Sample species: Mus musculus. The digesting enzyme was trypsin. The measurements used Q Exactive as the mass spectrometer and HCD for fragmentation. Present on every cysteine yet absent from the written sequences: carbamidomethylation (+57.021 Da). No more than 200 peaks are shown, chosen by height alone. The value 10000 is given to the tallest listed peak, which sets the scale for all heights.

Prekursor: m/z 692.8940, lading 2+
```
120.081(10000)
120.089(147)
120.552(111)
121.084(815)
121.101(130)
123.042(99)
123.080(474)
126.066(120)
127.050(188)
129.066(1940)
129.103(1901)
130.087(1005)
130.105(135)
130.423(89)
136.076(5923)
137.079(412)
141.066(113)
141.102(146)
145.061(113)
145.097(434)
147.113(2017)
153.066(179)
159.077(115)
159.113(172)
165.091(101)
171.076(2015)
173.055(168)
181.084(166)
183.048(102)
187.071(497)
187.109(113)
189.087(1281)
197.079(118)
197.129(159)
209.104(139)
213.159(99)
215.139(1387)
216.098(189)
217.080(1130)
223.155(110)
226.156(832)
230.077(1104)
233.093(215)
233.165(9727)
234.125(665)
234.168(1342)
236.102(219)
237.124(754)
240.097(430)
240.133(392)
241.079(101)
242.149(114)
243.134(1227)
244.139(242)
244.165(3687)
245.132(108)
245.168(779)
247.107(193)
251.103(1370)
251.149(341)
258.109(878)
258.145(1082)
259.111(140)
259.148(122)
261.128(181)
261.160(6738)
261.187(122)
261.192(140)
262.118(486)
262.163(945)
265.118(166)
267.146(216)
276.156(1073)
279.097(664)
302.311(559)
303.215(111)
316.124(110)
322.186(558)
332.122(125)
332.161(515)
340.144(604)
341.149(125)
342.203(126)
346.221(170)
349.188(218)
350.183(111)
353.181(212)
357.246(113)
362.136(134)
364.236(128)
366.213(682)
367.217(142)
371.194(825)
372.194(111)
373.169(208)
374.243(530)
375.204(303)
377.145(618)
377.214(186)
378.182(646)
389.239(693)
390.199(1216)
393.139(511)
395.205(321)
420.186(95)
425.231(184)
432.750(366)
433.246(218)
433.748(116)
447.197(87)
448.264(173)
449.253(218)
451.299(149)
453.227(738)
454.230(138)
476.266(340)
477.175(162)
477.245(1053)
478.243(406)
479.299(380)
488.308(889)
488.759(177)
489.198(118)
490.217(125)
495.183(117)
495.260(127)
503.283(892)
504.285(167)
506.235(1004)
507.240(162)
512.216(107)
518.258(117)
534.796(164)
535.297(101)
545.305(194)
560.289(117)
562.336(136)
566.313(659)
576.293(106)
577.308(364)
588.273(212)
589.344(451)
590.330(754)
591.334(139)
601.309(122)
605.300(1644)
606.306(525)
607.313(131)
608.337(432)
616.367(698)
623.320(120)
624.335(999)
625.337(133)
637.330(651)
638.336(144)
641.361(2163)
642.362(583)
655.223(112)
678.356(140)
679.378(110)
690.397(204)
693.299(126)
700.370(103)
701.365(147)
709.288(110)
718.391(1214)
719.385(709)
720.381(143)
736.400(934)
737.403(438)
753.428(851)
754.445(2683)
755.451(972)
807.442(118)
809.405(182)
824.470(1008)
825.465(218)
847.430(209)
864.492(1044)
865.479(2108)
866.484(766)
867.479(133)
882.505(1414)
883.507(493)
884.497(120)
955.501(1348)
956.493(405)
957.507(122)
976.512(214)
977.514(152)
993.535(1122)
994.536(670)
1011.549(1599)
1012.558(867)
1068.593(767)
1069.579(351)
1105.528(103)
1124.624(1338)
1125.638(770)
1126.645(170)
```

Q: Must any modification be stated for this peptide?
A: Yes. What should be reported: oxidation on H7.

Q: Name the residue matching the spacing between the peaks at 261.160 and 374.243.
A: Observed difference: 113.083. Matching residue: leucine or isoleucine (L/I). Residue mass: 113.084.

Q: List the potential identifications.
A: LFLEQIH(+15.99)VLEK (confidence 90%)

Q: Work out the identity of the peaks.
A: immonium F at 120.081, immonium F iso1 at 121.084, y(1)-H2O at 129.103, y(1)-NH3 at 130.087, y(1)-H2O iso1 at 130.105, y(1) at 147.113, int(VL) at 213.159, int(LE-CO) at 215.139, a(2) at 233.165, a(2) iso1 at 234.168, int(EQ-H2O) at 240.097, int(QI) at 242.149, int(LE) at 243.134, int(LE) iso1 at 244.139, int(EQ) at 258.109, y(2)-H2O at 258.145, int(EQ) iso1 at 259.111, y(2)-H2O iso1 at 259.148, b(2) at 261.160, int(IH(+15.99)) at 267.146, y(2) at 276.156, int(VLE) at 342.203, int(LEQ-H2O) at 353.181, int(IH(+15.99)V) at 366.213, int(IH(+15.99)V) iso1 at 367.217, int(LEQ) at 371.194, int(LEQ) iso1 at 372.194, b(3) at 374.243, y(3) at 389.239, int(QIH(+15.99)) at 395.205, y(7)-H2O 2+ at 432.750, y(7)-NH3 2+ at 433.246, y(7)-NH3 2+ iso1 at 433.748, int(IH(+15.99)VL) at 479.299, y(4) at 488.308, int(H(+15.99)VLE) at 495.260, b(4) at 503.283, b(4) iso1 at 504.285, int(FLEQ) at 518.258, y(5)-NH3 at 624.335, y(5)-NH3 iso1 at 625.337, y(5) at 641.361, y(5) iso1 at 642.362, y(6) at 754.445, y(6) iso1 at 755.451, y(7)-H2O at 864.492, y(7)-NH3 at 865.479, y(7)-NH3 iso1 at 866.484, y(7) at 882.505, y(7) iso1 at 883.507, y(8)-H2O at 993.535, y(8)-H2O iso1 at 994.536, y(8) at 1011.549, y(8) iso1 at 1012.558, y(9) at 1124.624

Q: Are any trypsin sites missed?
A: Missed cleavages: none.

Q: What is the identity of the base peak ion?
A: m/z: 120.081 | Ion: immonium F | Description: the immonium ion of phenylalanine